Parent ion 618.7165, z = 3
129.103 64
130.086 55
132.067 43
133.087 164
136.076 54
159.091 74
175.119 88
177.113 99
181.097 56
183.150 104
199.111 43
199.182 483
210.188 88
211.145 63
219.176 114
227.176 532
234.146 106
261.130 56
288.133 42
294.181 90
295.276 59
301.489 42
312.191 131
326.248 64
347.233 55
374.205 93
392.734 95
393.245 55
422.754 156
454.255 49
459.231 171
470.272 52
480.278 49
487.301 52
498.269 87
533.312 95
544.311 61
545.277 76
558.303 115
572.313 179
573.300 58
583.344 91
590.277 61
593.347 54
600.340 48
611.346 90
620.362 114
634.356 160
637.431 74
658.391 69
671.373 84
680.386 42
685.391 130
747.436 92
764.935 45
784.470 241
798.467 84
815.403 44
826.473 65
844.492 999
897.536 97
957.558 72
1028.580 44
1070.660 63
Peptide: LIVPTIM[+15.9949]LLPLTWLSK
Match probability: 0.99
PTMs: oxidation on M7
Formula: C90H152N18O21S
Mass error: +9.5 ppm
Intensity explained: 65%
Bonds covered: 11 of 15
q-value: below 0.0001
Protein: NADH-ubiquinone oxidoreductase chain 4 (MT-ND4, P03905)
Location: 4-19
Precursor neutral mass: 1853.128 Da
Order taken from the database: P4-I6, S15-K16
Marked peaks: 844.492: y7, 227.176: b2, 199.182: a2, 784.470: b7, 572.313: internal PTIM[+15.9949]L, 459.231: internal PTIM[+15.9949], 634.356: y5, 422.754: y7^2, 312.191: internal PTI, 234.146: y2, 183.150: internal LP-CO, 897.536: b8, 533.312: y4, 747.436: y6, 294.181: internal PTI-H2O, 498.269: internal PLTW, 637.431: b6, 159.091: immonium W, 957.558: y8, 826.473: y7-H2O, 129.103: y1-H2O, 326.248: b3, 211.145: internal LP, 1070.660: y9, 261.130: internal IM[+15.9949], 347.233: y3, 130.086: y1-NH3, 600.340: y10-H2O^2, 764.935: y13^2, 288.133: internal TW

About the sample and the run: Taxonomy: Homo sapiens. Sample conditions: material: kidney biopsy, formalin-fixed paraffin-embedded; clinical group: focal segmental glomerulosclerosis (children). Proteolytic enzyme: trypsin. The fragmentation method was HCD, and the measurements were made on Q Exactive HF.